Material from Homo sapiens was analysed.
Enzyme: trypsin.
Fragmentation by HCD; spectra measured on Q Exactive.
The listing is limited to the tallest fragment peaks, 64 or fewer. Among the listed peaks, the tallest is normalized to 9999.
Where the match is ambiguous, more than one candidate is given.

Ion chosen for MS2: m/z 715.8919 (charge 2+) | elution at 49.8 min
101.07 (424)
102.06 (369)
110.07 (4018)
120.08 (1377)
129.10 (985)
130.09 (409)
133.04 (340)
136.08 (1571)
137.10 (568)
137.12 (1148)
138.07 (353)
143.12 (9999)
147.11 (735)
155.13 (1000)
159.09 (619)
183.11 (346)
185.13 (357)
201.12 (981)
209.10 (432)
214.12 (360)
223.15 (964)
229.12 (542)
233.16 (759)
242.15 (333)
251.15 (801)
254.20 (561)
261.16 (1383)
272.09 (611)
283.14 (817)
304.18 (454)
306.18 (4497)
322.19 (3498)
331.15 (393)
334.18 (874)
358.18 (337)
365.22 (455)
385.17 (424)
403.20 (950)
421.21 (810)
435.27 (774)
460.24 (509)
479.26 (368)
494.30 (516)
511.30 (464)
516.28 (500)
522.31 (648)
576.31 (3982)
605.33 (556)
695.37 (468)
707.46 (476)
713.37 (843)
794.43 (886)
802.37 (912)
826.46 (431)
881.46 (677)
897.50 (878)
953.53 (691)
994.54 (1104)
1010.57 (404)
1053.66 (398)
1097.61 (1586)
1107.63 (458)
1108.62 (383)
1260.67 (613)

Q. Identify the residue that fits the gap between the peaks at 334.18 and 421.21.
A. A residue mass of 87.03, that of serine (S), matches the observed gap of 87.03.

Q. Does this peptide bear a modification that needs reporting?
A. Yes, the following: carbamidomethylation on the N-terminus.

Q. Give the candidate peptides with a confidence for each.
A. [Carbamidomethyl]-LYSLALHPNAFK (90%)

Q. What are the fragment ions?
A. 110.07 (immonium H), 120.08 (immonium F), 129.10 (y(1)-H2O), 130.09 (y(1)-NH3), 136.08 (immonium Y), 143.12 (a(1)), 147.11 (y(1)), 183.11 (internal-SL-H2O), 185.13 (internal-LA), 201.12 (internal-SL), 223.15 (internal-LH-CO), 251.15 (internal-LH), 283.14 (internal-PNA), 306.18 (a(2)), 322.19 (internal-ALH), 334.18 (b(2)), 365.22 (y(3)), 403.20 (b(3)-H2O), 421.21 (b(3)), 435.27 (internal-LALH), 479.26 (y(4)), 516.28 (b(4)-H2O), 576.31 (y(5)), 605.33 (b(5)), 713.37 (y(6)), 826.46 (y(7)), 897.50 (y(8)), 1010.57 (y(9)), 1097.61 (y(10)), 1260.67 (y(11))

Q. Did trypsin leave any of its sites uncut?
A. Missed cleavages: none.

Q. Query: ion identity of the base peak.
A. It is a(1) at m/z 143.12: the first residue (L), charge 1+, minus CO.